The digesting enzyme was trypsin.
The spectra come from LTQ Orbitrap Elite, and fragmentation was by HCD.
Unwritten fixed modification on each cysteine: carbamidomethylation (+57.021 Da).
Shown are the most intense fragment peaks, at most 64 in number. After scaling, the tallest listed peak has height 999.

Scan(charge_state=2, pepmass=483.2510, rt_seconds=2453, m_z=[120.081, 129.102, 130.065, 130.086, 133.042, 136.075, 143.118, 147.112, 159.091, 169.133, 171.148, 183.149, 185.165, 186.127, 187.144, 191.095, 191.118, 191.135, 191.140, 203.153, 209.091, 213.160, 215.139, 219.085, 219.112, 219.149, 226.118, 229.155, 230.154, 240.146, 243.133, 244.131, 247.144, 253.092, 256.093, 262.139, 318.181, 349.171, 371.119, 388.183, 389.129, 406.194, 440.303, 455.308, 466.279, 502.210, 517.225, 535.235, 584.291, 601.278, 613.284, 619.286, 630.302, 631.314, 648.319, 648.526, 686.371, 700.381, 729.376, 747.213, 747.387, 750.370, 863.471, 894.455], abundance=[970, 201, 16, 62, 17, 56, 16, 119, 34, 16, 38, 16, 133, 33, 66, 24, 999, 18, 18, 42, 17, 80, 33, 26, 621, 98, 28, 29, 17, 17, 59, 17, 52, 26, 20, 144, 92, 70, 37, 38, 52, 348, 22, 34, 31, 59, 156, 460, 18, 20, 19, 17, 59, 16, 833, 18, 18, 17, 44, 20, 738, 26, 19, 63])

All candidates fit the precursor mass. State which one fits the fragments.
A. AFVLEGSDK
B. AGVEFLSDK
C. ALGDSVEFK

AFVLEGSDK, labeled A. The number of matched b and y ions is 10 for A, 4 for B and 2 for C.

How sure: 99%
Fragment matches: 120.081 -> imm F, 129.102 -> y1-18, 130.086 -> y1-17, 147.112 -> y1, 185.165 -> internal-VL-28, 191.118 -> a2, 213.160 -> internal-VL, 215.139 -> internal-LE-28, 219.112 -> b2, 219.149 -> internal-FV-28, 243.133 -> internal-LE, 244.131 -> y2-18, 247.144 -> internal-FV, 262.139 -> y2, 318.181 -> b3, 349.171 -> y3, 388.183 -> y4-18, 389.129 -> internal-EGSD, 406.194 -> y4, 517.225 -> y5-18, 535.235 -> y5, 630.302 -> y6-18, 648.319 -> y6, 729.376 -> y7-18, 747.387 -> y7, 894.455 -> y8